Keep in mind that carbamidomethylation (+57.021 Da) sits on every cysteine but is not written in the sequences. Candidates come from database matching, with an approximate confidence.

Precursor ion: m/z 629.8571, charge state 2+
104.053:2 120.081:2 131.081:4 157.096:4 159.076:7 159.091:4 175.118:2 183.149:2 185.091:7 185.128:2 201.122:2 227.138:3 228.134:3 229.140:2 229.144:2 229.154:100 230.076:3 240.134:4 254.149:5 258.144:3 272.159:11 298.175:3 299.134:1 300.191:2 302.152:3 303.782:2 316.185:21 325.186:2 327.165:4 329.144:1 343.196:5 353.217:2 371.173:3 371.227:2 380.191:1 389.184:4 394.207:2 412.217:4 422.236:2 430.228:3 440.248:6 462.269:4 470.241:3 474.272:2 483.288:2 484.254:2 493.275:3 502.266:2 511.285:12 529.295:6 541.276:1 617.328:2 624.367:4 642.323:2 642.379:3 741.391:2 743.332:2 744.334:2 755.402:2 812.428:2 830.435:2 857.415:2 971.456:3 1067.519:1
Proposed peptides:
* SALASVIMGLSPL (0.99)
PTMs: none
Chemical formula: C56H99N13O17S
Matched intensity: 73%
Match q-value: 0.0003
Protein match: Serine/threonine-protein phosphatase 2A 65 kDa regulatory subunit A alpha isoform-like (LOC116298252, A0A6P8IC47)
Neutral mass: 1257.700 Da
Peptide ends: one end was not made by the enzyme
Assignments: 229.15 = y2+ | 316.19 = y3+ | 617.33 = y6+ | 159.08 = b2+ | 272.16 = b3+ | 343.20 = b4+ | 430.23 = b5+ | 529.30 = b6+ | 642.38 = b7+ | 830.44 = b9+ | 298.18 = y3-H2O+ | 254.15 = b3-H2O+ | 325.19 = b4-H2O+ | 412.22 = b5-H2O+ | 511.29 = b6-H2O+ | 624.37 = b7-H2O+ | 755.40 = b8-H2O+ | 812.43 = b9-H2O+ | 131.08 = a2+ | 157.10 = int. SP-CO | 185.09 = int. SP | 185.13 = int. AL | 201.12 = int. LS | 240.13 = int. ASV-H2O | 258.14 = int. ASV | 300.19 = int. SVI | 302.15 = int. IMG | 371.23 = int. LASV | 389.18 = int. MGLS | 104.05 = imm M

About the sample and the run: Biological source: Actinia fragacea. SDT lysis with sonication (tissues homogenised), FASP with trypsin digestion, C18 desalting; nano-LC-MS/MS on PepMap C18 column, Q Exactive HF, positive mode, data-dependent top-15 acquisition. The sample: extract: SDT buffer protein extract, trypsin digest. Protease used: trypsin. The fragmentation method was HCD, and the measurements were made on Q Exactive HF.